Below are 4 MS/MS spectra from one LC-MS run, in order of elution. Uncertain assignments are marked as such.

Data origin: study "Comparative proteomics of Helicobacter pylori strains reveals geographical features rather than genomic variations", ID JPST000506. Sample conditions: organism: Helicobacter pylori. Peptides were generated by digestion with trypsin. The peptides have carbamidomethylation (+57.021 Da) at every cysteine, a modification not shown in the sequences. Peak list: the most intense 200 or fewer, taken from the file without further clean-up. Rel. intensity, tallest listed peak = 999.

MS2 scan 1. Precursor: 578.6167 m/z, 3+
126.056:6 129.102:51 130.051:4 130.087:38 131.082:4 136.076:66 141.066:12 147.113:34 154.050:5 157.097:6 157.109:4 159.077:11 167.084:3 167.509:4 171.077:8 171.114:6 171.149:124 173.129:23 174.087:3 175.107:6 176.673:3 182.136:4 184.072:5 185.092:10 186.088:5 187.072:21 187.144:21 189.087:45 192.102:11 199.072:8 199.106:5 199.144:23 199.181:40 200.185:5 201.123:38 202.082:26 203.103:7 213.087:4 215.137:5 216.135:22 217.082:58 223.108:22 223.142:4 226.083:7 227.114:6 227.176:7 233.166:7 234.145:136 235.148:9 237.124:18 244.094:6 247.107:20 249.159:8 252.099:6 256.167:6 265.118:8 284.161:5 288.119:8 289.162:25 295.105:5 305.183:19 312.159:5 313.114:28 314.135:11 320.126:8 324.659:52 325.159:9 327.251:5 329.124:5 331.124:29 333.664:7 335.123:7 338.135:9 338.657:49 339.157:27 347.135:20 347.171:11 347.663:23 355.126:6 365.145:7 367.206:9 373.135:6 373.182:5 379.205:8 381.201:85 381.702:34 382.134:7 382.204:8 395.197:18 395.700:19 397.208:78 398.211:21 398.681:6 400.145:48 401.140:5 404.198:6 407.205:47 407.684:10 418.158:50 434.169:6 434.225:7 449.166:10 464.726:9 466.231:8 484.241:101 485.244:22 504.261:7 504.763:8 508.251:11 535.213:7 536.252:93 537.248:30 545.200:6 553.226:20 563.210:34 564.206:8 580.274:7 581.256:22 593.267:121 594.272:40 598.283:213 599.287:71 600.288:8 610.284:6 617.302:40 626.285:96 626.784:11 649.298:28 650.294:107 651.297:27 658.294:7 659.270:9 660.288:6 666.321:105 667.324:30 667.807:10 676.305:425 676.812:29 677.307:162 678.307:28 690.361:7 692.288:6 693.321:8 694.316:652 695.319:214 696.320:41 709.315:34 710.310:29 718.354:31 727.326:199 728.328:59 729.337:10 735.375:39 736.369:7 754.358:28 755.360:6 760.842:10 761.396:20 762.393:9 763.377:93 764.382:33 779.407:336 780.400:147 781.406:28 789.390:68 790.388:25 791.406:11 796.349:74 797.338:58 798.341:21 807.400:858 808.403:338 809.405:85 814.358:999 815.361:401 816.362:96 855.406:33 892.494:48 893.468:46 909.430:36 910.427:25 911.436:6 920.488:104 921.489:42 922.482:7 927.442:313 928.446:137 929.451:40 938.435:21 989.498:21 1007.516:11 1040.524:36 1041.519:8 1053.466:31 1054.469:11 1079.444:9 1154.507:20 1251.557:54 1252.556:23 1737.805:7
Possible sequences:
- RSYEGTLISENSYSK - very high
PTMs: none; Chemical formula: C74H116N20O28
Peak identities: 147.11 (y1), 234.15 (y2), 397.21 (y3), 199.11 (y3++), 484.24 (y4), 598.28 (y5), 727.33 (y6), 814.36 (y7), 407.68 (y7++), 927.44 (y8), 1040.52 (y9), 407.21 (b3), 536.25 (b4), 593.27 (b5), 694.32 (b6), 347.66 (b6++), 807.40 (b7), 920.49 (b8), 1007.52 (b9), 504.26 (b9++), 129.10 (y1-H2O), 130.09 (y1-NH3), 216.14 (y2-H2O), 466.23 (y4-H2O), 580.27 (y5-H2O), 581.26 (y5-NH3), 709.32 (y6-H2O), 796.35 (y7-H2O), 797.34 (y7-NH3), 398.68 (y7-H2O++), 909.43 (y8-H2O), 227.11 (b2-NH3), 676.31 (b6-H2O), 338.66 (b6-H2O++), 789.39 (b7-H2O), 395.20 (b7-H2O++), 989.50 (b9-H2O), 379.21 (a3), 508.25 (a4), 666.32 (a6), 779.41 (a7), 892.49 (a8), 131.08 (int GT-CO), 141.07 (int GT-H2O), 159.08 (int GT), 173.13 (int IS-CO), 174.09 (int NS-CO), 184.07 (int NS-H2O), 187.07 (int EG), 187.14 (int TL-CO), 189.09 (int SE-CO), 199.07 (int SE-H2O), 199.18 (int LI-CO), 201.12 (int IS), 202.08 (int NS), 215.14 (int TL), 217.08 (int SE), 226.08 (int EN-H2O), 227.18 (int LI), 244.09 (int EN), 288.12 (int EGT), 313.11 (int SEN-H2O), 320.13 (int SYS-H2O), 331.12 (int SEN), 338.14 (int SYS), 347.14 (int NSY-H2O), 365.15 (int NSY), 418.16 (int SENS), 136.08 (Y immonium), 200.19 (int LI-CO iso1), 235.15 (y2 iso1), 339.16 (b6-H2O++ iso1), 398.21 (y3 iso1), 485.24 (y4 iso1), 504.76 (b9++ iso1), 594.27 (b5 iso1), 599.29 (y5 iso1), 600.29 (y5 iso2), 667.32 (a6 iso1), 677.31 (b6-H2O iso1), 678.31 (b6-H2O iso2), 695.32 (b6 iso1), 696.32 (b6 iso2), 728.33 (y6 iso1), 729.34 (y6 iso2), 790.39 (b7-H2O iso1), 798.34 (y7-NH3 iso1), 808.40 (b7 iso1), 809.41 (b7 iso2), 815.36 (y7 iso1), 816.36 (y7 iso2), 910.43 (y8-H2O iso1), 911.44 (y8-H2O iso2), 921.49 (b8 iso1), 928.45 (y8 iso1), 929.45 (y8 iso2), 1041.52 (y9 iso1)

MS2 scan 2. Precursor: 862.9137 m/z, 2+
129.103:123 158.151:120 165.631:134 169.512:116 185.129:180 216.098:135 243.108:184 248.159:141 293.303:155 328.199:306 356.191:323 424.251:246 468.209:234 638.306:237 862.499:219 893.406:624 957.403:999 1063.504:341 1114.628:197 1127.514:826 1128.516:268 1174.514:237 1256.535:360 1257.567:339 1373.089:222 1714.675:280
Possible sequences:
- IAGNLEGITAM[Oxidation]QM[Oxidation]DTK - high
PTMs: oxidation on M11 and oxidation on M13; Chemical formula: C70H121N19O27S2; Taxon: Helicobacter pylori
Peak identities: 248.16 (y2), 957.40 (y8), 1127.51 (y10), 1256.54 (y11), 185.13 (b2), 356.19 (b4), 129.10 (y1-H2O), 893.41 (y8-CH4SO), 1063.50 (y10-CH4SO), 638.31 (b7-NH3), 328.20 (a4), 243.11 (int AGN), 1128.52 (y10 iso1)

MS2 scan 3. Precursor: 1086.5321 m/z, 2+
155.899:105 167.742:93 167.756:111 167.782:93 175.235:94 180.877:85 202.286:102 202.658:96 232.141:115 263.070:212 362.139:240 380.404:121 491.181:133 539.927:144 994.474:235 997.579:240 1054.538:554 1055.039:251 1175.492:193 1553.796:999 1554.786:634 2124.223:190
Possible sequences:
- DM[Oxidation]VEKPSQEDAPSNLAVIGR - high
PTMs: oxidation on M2; Chemical formula: C90H150N26O34S
Peak identities: 232.14 (y2), 997.58 (y10), 1553.80 (y15), 263.07 (b2), 362.14 (b3), 491.18 (b4), 1175.49 (b10), 1054.54 (precursor-CH4SO++), 1055.04 (precursor-CH4SO++ iso1)

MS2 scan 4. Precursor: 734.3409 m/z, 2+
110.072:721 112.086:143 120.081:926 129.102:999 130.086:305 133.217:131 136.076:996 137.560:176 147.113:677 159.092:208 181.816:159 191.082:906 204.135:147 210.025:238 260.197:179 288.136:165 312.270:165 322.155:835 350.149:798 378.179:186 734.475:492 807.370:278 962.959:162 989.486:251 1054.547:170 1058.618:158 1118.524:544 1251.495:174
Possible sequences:
- YWEGM[Oxidation]GMSHIIK - low
- YWEGMGM[Oxidation]SHIIK - low
Peak identities for the leading candidate: 147.11 (y1), 260.20 (y2), 989.49 (y9), 1118.52 (y10), 350.15 (b2), 129.10 (y1-H2O), 130.09 (y1-NH3), 322.16 (a2), 110.07 (H immonium), 136.08 (Y immonium), 159.09 (W immonium)